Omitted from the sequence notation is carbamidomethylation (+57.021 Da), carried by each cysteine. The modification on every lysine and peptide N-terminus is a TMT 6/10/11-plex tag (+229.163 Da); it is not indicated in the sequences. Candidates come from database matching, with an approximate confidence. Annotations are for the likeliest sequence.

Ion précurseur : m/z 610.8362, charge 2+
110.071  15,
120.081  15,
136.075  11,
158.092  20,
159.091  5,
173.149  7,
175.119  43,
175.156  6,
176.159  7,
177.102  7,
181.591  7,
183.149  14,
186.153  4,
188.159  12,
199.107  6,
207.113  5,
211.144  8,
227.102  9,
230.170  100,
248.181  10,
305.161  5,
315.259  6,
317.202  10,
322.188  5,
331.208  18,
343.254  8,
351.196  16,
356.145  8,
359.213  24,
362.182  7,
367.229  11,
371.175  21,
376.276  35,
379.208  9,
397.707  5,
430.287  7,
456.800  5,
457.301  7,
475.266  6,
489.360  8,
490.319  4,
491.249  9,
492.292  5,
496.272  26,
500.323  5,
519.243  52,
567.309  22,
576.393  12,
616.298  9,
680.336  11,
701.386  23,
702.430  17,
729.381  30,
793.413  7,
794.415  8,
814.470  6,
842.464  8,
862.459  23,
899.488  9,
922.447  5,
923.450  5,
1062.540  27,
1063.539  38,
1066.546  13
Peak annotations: intact tag 230.17; b2+ 519.24; y1+ 175.12; b4+ 729.38; b1+ 359.21; a4+ 701.39; y7+ 862.46; CPI internal 371.18; y1-NH3+ 158.09; y6+ 702.43; F immonium 120.08; a2+ 491.25; b6+ 899.49; b3+ 616.30; y3+ 379.21; b5+ 842.46; y3-NH3+ 362.18; a5+ 814.47; y4-NH3+ 475.27; y2+ 322.19; y4+ 492.29; y2-NH3+ 305.16
Best match: ECPIIGFR - 0.99
Mods: only the fixed ones
Precursor error: -0.6 ppm
Explained intensity: 49%
Cleavages seen: 7 of 7
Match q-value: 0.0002
Precursor neutral mass: 1219.658 Da
Stretches of unproven order: none
Likely also present: HEAPEELLAYDGVR/3 at m/z 609.99, with y3+ 331.21; b2+ 496.27; b3+ 567.31; y6+ 680.34; b6+ 922.45

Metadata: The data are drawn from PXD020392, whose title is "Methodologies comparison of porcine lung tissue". This one is from Sus scrofa domesticus. Conditions of this sample: material: lung tissue; tmt mix: control and hydrogen sulfide inhalation lung samples; fraction: fraction 4. Proteins were cut into peptides with trypsin. Acquired on Orbitrap Fusion Lumos with HCD.